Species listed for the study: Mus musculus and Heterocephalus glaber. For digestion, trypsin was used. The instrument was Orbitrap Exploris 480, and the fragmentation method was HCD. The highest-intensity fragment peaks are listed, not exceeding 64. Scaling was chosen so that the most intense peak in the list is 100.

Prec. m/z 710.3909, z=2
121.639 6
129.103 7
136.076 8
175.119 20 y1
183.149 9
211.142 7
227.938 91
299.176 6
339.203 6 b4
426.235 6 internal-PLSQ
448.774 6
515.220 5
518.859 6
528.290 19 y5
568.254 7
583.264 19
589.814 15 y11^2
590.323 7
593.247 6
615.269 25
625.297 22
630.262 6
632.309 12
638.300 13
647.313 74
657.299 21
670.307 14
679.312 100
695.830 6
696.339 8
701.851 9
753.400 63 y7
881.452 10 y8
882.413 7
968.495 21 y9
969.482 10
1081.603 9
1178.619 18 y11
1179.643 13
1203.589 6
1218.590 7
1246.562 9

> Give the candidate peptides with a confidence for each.
GALPLSQPQPAGQR (almost certain, 99%)

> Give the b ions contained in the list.
b4.

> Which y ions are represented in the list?
y1, y5, y7, y8, y9 and y11.

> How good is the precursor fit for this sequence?
The computed m/z is 710.3888; the error is therefore +3.0 ppm.

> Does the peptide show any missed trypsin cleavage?
None were missed.